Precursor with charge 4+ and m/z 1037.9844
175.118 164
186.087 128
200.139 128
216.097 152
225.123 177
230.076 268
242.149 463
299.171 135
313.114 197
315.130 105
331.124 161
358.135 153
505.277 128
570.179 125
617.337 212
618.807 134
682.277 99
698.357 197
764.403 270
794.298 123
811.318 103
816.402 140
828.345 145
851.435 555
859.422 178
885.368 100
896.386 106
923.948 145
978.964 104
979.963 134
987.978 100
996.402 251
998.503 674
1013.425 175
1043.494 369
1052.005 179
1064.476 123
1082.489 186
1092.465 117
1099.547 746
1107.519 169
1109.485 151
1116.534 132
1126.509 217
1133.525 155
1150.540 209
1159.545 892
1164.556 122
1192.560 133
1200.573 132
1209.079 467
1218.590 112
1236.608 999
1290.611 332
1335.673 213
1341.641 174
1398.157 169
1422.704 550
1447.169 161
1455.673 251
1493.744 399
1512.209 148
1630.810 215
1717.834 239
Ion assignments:
175.118 → y1+ +R
617.337 → y6+
764.403 → y7+ +F
851.435 → y8+ +S
998.503 → y9+ +F
1099.547 → y10+ +T
1236.608 → y11+ +H
618.807 → y11++
1335.673 → y12+ +V
1422.704 → y13+ +S
1493.744 → y14+ +A
1630.810 → y15+ +H
1717.834 → y16+ +S
859.422 → y16++
923.948 → y17++ +E
987.978 → y18++ +Q
1052.005 → y19++ +Q
1159.545 → y21++ +SQ
1209.079 → y22++ +V
1290.611 → y23++ +Y
1398.157 → y25++ +NT
1455.673 → y26++ +D
1512.209 → y27++ +I
242.149 → b2+ +IQ
828.345 → b7+
1013.425 → b9+ +AN
1126.509 → b10+ +L
1218.590 → y11-H2O+
978.964 → y18-H2O++
1043.494 → y19-NH3++
1107.519 → y20-NH3++
1150.540 → y21-H2O++
1200.573 → y22-NH3++
1447.169 → y26-NH3++
225.123 → b2-NH3+
682.277 → b6-NH3+
811.318 → b7-NH3+
996.402 → b9-NH3+
1109.485 → b10-NH3+
186.087 → int AN
216.097 → int NT
230.076 → int ND
299.171 → int ANL
313.114 → int DNT-H2O
315.130 → int NEA
331.124 → int DNT
358.135 → int QND
Rank 1: IQNDNNEANLIDNTYVSQQQESHASVHTFSFGGNLTR (near certain)
Modified residues: none
Elemental formula: C175H266N54O64
Share of listed intensity explained: 84%
Bonds covered: 24 of 36
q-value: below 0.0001
Protein: FeS assembly protein SufD (Fjoh_1180, A5FKQ4)
Position in protein: 230-266
Precursor neutral mass: 4147.908 Da
Order taken from the database: I1-Q2, N3-E7, A8-N9, N13-T14, S17-Q18, G32-T36

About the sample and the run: The sample was prepared from Flavobacterium johnsoniae UW101. The sample: strain: UW101; extract: SDS-PAGE gel bands, trypsin digest. The protease used was trypsin. Source instrument: Orbitrap Fusion Lumos.